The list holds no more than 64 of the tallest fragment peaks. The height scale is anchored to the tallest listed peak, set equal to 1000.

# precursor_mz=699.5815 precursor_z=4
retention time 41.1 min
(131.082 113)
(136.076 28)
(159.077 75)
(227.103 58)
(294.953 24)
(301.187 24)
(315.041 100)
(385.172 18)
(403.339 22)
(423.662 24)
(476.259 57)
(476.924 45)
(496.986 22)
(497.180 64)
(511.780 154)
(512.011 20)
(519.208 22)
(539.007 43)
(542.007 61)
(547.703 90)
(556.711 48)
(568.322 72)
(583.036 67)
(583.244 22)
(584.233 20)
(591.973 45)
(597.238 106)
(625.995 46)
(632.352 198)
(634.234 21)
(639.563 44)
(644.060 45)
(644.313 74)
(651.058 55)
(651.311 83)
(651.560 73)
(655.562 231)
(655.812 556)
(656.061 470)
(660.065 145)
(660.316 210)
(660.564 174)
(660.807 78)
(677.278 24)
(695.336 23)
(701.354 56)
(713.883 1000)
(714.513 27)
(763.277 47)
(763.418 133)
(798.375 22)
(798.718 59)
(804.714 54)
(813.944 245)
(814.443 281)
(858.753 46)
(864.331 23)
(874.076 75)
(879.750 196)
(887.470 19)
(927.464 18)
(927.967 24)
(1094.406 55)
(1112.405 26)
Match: SAPEYEDETM[+15.9949]TVYQIPIHSEQRR
Conf.: 0.90
Runners-up: nothing close
Mods: oxidation on M10; Theoretical neutral mass: 2794.2868 Da; Mass error: +3.6 ppm; Matched intensity: 51%; Taxon: Homo sapiens
Peak identities:
131.082	a2+
136.076	imm Y
159.077	b2+
385.172	b4+
476.259	y11+++
511.780	y8++
519.208	int. PEYE
568.322	y9++
591.973	y14+++
632.352	y10++
634.234	int. PEYED
660.065	y21++++
660.316	y21++++ M+1
660.564	y21++++ M+2
677.278	b6+
713.883	y11++
763.277	int. PEYEDE
763.418	y12++
813.944	y13++
814.443	y13++ M+1
879.750	y21+++

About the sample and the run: Sample: Homo sapiens. Fragmentation: HCD.